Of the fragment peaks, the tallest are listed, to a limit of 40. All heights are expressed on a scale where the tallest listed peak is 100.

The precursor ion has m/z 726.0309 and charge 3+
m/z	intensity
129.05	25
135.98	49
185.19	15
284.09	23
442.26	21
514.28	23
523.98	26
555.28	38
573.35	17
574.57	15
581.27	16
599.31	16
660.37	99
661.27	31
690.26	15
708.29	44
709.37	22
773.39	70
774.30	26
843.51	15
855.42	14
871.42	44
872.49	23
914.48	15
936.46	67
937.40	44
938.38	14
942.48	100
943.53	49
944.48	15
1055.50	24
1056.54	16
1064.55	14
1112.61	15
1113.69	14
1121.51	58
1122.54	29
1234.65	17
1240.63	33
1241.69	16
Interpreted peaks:
y2 +HK 284.09
y4 +SA 442.26
y5 +M 573.35
y6 +S 660.37
y7 +I 773.39
y8 +Y 936.46
y9 +Q 1064.55
y10 +G 1121.51
y11 +L 1234.65
b6 708.29
b7 +Y 871.42
b8 +A 942.48
b9 +L 1055.50
b10 +G 1112.61
b11 +Q 1240.63
y1-H2O 129.05
y5-H2O 555.28
b6-H2O 690.26
a5 581.27
a7 843.51
a8 914.48
imm. Y 135.98
y6 isotope 661.27
b6 isotope 709.37
y7 isotope 774.30
b7 isotope 872.49
y8 isotope 937.40
b8 isotope 943.53
b9 isotope 1056.54
y10 isotope 1122.54
b11 isotope 1241.69
Best candidate: KSYTEVYALGQYISMSAHK (almost certain)
Mods: none
Chemical formula: C98H150N24O30S
Calculated mass: 2175.0670 Da
Error: +1.8 ppm
Explained intensity: 88%
Bond coverage: 11 of 18
Species: Arabidopsis thaliana
Observed mass: 2175.071 Da
Order not fixed by the main ion series: K1-V6, S16-A17, H18-K19

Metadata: The specimen is from Arabidopsis thaliana. The sample: treatment: CLE45 peptide; material: roots; dose: 20 nM; time: 3 h treatment; extract: anti-GFP immunoprecipitate, gel lane 15-250 kDa. Digested with trypsin. Acquisition was done on Orbitrap Fusion. The fragment scans are low resolution (about ±0.5 m/z).